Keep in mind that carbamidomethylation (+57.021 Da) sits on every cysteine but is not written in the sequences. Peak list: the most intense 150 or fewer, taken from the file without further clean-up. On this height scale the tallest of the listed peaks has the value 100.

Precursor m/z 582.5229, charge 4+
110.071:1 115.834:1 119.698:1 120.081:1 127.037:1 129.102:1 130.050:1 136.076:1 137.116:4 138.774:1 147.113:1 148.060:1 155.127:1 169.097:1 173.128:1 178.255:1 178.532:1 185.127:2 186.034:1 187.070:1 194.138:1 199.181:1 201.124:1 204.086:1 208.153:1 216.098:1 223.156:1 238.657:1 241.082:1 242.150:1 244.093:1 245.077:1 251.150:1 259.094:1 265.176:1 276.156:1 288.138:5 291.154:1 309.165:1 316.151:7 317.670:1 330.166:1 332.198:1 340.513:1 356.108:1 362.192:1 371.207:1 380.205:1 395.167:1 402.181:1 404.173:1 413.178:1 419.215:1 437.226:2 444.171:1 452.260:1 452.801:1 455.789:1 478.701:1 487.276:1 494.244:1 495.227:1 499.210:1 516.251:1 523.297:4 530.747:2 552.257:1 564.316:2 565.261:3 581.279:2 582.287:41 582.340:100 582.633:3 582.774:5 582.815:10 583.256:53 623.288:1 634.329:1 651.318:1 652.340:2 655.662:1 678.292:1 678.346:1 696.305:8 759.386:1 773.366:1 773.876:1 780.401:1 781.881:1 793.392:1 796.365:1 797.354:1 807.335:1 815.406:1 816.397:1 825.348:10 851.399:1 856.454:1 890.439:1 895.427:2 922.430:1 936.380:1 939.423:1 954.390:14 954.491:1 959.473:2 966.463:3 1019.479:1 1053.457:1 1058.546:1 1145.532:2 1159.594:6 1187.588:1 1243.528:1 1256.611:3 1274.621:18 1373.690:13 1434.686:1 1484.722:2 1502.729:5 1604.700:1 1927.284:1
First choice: K(+8.01)GAGDGSDEEVDGK(+8.01)ADGAEAK(+8.01)PAE, 99%
Mods: a heavy SILAC label on K1, a heavy SILAC label on K14 and a heavy SILAC label on K21
Chemical formula: C74[13C]18H147N21[15N]6O42
Precursor mass error: +0.1 ppm
Explained intensity: 31%
Cleavages seen: 18 of 23
Protein match: Myosin-9 (MYH9, P35579)
Location: 1937-1960
Neutral mass: 2326.062 Da
Fragment annotation: y1 = 148.060 | y3 = 316.151 | y4 = 452.260 | y5 = 523.297 | y6 = 652.340 | y7²⁺ = 362.192 | y8 = 780.401 | y9 = 895.427 | y10 = 966.463 | y12 = 1159.594 | y13 = 1274.621 | y14 = 1373.690 | y15 = 1502.729 | y16²⁺ = 816.397 | b2 = 194.138 | b3 = 265.176 | b5 = 437.226 | b6 = 494.244 | b8 = 696.305 | b9 = 825.348 | b9²⁺ = 413.178 | b10 = 954.390 | b11 = 1053.457 | b17 = 1604.700 | y1-H2O = 130.050 | y6-H2O = 634.329 | y6-H2O²⁺ = 317.670 | y13-H2O = 1256.611 | y14-H2O²⁺ = 678.346 | y15-H2O = 1484.722 | b5-H2O = 419.215 | b8-H2O = 678.292 | b9-H2O = 807.335 | b9-H2O²⁺ = 404.173 | b10-H2O = 936.380 | a9 = 797.354 | internal PA = 169.097 | internal AD = 187.070 | internal K(+8.01)A = 208.153 | internal EE-H2O = 241.082 | internal AGD = 244.093 | internal DE = 245.077 | internal EE = 259.094 | internal DGK(+8.01) = 309.165 | internal DGK(+8.01)A = 380.205

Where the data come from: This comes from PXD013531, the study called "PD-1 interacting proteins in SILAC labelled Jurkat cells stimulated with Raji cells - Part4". The sample was taken from Homo sapiens. Protease used: trypsin. Tandem mass spectra were obtained on Orbitrap Fusion Lumos. These are deconvoluted peaks, so an ion of higher charge, the precursor included, can appear at its 1+ m/z.